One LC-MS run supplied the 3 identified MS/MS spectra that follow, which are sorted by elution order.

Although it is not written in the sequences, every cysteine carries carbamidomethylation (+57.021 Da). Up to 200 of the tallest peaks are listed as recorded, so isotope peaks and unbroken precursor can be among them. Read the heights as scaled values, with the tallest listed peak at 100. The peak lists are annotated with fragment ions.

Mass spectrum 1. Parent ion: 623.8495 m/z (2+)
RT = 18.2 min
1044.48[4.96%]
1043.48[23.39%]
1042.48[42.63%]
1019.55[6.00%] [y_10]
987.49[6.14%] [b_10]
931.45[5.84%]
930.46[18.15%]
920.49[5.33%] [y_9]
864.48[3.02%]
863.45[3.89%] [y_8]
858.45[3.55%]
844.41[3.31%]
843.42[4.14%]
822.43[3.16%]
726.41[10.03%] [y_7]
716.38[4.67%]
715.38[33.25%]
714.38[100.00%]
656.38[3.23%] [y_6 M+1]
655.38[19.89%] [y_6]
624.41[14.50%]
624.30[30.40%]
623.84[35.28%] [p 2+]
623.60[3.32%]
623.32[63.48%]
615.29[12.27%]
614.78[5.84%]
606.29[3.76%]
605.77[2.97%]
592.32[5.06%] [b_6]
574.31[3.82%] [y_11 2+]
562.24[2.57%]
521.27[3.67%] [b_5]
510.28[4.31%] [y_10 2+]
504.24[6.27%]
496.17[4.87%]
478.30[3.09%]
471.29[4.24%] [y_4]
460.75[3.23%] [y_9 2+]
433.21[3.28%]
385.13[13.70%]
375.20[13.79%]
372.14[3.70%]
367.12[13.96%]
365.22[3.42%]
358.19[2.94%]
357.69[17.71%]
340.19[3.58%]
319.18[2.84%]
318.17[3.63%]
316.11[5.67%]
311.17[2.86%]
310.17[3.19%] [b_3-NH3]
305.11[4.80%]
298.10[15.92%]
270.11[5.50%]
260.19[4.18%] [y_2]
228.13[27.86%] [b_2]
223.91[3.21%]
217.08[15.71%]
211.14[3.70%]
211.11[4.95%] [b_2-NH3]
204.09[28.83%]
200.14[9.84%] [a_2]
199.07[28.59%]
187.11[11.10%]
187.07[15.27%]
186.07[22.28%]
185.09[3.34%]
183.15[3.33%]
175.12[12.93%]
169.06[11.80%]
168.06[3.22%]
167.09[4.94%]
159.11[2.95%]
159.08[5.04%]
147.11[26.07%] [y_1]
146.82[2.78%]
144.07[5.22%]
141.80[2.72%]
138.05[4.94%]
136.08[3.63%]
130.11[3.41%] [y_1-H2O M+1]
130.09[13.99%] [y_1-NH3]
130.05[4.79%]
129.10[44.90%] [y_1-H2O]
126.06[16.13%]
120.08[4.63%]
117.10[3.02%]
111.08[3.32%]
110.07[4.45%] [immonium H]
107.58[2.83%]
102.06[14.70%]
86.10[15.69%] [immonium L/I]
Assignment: VQVGHAPSPNLK 99%
Elemental formula: C55H91N17O16
Precursor error: +1.2 ppm

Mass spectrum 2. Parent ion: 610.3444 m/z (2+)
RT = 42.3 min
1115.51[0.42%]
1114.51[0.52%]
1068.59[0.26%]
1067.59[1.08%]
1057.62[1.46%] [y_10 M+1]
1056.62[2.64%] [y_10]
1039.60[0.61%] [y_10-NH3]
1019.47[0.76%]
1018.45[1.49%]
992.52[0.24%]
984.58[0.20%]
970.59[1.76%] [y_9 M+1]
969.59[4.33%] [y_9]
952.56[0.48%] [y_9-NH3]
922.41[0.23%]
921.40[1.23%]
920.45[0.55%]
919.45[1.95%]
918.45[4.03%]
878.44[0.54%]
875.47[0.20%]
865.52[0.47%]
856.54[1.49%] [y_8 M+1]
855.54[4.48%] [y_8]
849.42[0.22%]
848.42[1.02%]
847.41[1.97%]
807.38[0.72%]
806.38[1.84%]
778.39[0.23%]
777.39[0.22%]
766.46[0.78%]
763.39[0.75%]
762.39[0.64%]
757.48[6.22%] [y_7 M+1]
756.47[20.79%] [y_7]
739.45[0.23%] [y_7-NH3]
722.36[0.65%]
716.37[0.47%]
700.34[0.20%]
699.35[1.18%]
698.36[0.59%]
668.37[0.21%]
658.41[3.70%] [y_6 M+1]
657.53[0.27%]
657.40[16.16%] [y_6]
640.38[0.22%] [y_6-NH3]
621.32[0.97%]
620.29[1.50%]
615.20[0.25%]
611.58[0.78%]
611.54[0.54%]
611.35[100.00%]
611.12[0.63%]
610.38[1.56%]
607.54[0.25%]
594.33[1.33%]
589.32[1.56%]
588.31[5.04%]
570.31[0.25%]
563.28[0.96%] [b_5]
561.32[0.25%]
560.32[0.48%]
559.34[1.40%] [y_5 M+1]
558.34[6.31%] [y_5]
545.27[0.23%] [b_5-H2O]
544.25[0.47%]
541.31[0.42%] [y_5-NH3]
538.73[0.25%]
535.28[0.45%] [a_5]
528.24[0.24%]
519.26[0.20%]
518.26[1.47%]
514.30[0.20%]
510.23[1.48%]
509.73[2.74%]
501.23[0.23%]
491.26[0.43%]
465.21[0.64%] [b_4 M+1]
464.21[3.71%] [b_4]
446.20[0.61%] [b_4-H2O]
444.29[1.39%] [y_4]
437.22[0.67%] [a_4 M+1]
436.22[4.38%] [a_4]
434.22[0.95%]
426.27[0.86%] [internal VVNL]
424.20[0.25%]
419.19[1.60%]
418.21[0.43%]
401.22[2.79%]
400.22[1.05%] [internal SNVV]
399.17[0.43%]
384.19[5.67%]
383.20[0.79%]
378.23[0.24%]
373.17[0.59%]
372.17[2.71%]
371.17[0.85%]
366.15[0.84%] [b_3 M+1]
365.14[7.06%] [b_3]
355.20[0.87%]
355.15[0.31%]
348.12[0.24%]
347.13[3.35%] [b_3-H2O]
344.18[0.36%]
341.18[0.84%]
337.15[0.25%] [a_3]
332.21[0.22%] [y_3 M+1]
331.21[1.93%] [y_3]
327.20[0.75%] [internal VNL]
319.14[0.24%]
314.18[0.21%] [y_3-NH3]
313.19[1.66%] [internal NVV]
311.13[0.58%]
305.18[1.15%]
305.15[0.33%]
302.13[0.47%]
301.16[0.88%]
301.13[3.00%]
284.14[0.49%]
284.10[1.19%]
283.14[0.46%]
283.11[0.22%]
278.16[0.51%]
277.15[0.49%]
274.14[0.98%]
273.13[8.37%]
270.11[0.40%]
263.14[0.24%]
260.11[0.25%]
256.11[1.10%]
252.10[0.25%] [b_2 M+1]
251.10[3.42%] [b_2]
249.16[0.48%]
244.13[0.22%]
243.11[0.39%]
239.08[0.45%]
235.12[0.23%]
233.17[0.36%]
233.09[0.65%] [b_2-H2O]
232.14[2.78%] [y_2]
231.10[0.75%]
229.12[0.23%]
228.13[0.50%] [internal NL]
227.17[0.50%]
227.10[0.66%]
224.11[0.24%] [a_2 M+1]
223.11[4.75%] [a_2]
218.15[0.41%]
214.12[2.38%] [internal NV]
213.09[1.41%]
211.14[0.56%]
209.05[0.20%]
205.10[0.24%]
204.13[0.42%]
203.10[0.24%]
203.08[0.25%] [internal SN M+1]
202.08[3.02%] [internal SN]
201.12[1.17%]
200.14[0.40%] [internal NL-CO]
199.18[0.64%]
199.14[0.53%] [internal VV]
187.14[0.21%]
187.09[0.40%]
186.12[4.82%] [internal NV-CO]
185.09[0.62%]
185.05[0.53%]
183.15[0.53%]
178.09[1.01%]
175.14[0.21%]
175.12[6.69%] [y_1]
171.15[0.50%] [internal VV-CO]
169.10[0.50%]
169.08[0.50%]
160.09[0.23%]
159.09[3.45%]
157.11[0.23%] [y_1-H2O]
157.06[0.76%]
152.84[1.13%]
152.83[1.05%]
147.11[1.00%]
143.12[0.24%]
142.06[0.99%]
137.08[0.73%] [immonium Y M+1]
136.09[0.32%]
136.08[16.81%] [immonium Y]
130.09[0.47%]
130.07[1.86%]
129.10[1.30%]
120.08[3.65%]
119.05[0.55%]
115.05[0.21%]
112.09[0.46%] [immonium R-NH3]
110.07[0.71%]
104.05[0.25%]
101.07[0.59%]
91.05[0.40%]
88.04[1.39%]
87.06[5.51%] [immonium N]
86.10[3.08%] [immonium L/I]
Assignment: YSNVVVNLVGR 99%
Elemental formula: C54H90N16O16
Precursor error: +1.8 ppm

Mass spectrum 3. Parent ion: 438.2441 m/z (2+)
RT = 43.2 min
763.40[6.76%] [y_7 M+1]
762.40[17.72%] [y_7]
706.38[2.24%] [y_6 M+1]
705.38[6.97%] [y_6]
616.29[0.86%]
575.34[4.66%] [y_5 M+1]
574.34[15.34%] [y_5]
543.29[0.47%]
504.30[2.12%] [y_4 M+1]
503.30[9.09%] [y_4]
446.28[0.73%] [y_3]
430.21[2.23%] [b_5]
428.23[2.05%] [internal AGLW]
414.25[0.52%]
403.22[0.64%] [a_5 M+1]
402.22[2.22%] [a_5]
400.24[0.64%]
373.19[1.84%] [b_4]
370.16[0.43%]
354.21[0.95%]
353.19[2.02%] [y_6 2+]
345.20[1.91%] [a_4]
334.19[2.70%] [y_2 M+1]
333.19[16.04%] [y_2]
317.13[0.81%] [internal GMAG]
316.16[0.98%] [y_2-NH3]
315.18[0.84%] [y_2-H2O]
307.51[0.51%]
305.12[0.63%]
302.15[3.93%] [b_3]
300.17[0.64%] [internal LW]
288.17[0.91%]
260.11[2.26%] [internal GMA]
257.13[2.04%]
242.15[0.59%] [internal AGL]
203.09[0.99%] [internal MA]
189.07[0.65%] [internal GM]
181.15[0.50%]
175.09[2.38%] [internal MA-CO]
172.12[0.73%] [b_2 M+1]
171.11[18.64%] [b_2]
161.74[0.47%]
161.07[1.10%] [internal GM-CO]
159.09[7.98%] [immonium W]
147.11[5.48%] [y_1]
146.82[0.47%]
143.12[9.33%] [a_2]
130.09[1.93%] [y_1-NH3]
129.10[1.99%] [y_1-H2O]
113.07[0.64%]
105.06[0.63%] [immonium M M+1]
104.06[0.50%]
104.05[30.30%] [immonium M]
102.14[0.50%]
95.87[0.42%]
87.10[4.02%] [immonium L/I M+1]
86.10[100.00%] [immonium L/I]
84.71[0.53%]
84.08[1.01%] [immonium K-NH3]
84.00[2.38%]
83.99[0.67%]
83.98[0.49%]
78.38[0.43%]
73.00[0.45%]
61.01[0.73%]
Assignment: LGMAGLWK 99%
Elemental formula: C41H66N10O9S
Precursor error: +0.2 ppm

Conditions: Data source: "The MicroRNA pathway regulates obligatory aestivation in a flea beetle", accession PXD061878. The biological source of the sample is Psylliodes chrysocephalus. Protein digestion was performed with trypsin. Acquisition details: instrument Q Exactive, fragmentation HCD.